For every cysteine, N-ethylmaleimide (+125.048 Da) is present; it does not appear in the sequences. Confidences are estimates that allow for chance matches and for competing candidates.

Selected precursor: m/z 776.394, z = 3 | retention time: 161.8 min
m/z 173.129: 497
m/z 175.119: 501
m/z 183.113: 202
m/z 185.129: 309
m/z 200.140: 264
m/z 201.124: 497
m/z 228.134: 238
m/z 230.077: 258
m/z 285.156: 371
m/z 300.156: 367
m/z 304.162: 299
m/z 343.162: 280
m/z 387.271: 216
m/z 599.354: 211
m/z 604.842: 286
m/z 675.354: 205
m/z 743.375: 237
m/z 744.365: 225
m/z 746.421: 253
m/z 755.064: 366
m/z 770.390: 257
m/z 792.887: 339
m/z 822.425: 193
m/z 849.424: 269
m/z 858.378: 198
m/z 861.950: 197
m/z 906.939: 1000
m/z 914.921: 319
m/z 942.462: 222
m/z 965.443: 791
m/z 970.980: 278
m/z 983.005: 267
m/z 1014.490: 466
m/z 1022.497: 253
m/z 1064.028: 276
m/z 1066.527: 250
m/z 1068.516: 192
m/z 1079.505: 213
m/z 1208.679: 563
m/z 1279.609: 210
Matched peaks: 175.119 y1 +R, 387.271 y3 +LV, 599.354 y5 +PD, 746.421 y6 +F, 849.424 y14^2+, 906.939 y15^2+ +D, 970.980 y16^2+ +K, 1014.490 y17^2+ +S, 1064.028 y18^2+ +V, 743.375 y19^3+ +T, 201.124 b2 +VT, 183.113 b2-18, 1068.516 b19-17^2+, 173.129 a2, 755.064 precursor-64^3+, 770.390 precursor-18^3+
Top candidate: VTVSKDESRDFM[Oxidation]AVFPDLVR
Assignment confidence: 0.90
PTMs: oxidation on M12
Elemental formula: C102H163N27O33S
Calculated mass: 2326.1627 Da
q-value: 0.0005
Measured neutral mass: 2326.160 Da
Residues whose order the peaks leave open: E7-V14, P16-D17, L18-V19

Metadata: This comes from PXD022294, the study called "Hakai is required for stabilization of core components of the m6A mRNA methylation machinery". Source organism: Drosophila melanogaster. Conditions of this sample: strain: S2R+; material: cells; genotype: control knockdown (lacZ dsRNA). Proteolysis was carried out with trypsin. Instrument and fragmentation method: Q Exactive Plus, HCD.